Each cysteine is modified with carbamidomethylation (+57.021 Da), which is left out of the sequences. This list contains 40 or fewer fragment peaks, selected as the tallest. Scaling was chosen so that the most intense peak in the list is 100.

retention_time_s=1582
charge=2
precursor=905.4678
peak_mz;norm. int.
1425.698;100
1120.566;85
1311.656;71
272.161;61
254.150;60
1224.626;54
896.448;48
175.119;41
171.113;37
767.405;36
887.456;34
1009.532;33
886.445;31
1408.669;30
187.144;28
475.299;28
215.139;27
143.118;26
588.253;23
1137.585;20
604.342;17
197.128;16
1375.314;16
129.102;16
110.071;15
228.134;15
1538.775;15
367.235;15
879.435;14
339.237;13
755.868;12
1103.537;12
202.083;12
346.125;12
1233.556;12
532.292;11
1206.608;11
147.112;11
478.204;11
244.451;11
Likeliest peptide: GITINSSQIEYETAKR - favoured
Precursor neutral mass: 1808.921 Da
Fragment annotation: {"y12": 1425.698, "y9-NH3": 1120.566, "y11": 1311.656, "b3": 272.161, "b3-H2O": 254.150, "y10": 1224.626, "y7": 896.448, "y1": 175.119, "b2": 171.113, "y6": 767.405, "y8": 1009.532, "y12-NH3": 1408.669, "int. IT-CO": 187.144, "y4": 475.299, "int. IT": 215.139, "a2": 143.118, "y9": 1137.585, "y5": 604.342, "int. IT-H2O": 197.128, "int. IN": 228.134, "y13": 1538.775, "b4-H2O": 367.235, "int. NS": 202.083, "b11": 1206.608}

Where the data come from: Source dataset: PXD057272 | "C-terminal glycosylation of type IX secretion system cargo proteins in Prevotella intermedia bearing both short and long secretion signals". The sample was sourced from Prevotella intermedia ATCC 25611 = DSM 20706. Recorded for this sample: strain: ATCC 25611; medium: brain-heart infusion and tryptic soy broth with hemin, vitamin K and cysteine; time: 24 h growth. Protein cleavage by trypsin. Instrument = Orbitrap Fusion Lumos.